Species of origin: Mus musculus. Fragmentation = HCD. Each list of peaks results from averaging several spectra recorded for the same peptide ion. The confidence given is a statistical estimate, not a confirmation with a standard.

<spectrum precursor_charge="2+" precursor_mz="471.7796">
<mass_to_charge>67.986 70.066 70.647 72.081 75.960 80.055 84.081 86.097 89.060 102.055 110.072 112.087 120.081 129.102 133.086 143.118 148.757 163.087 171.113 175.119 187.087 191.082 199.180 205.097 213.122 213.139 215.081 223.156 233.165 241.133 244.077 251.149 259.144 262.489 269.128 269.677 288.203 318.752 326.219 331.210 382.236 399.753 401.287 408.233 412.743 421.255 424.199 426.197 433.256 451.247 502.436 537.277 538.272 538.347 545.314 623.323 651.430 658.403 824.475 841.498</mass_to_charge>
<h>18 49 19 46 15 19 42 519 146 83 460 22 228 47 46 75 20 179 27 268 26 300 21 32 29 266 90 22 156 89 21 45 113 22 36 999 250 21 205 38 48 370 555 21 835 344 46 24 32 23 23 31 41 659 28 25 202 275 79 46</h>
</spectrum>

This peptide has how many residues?
Peptide length = 7 residues.

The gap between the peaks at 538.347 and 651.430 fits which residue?
The gap amounts to 113.083; the matching residue is leucine or isoleucine (L/I) at residue mass 113.084.

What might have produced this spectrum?
QYLHLLR - secure

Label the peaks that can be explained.
175.12 (y1); 288.20 (y2); 401.29 (y3); 538.35 (y4); 269.68 (y4++); 651.43 (y5); 326.22 (y5++); 223.16 (internal-LH-CO); 251.15 (internal-LH); 86.10 (imm(L/I)); 110.07 (imm(H)); 112.09 (imm(R-NH3))

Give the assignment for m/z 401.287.
Assignment for m/z 401.287: y3, i.e. the last 3 residues (LLR), charge 1+.

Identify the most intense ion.
m/z 269.677, ion y4++, the last 4 residues (HLLR), charge 2+.

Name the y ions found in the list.
y1, y2, y3, y4 and y5.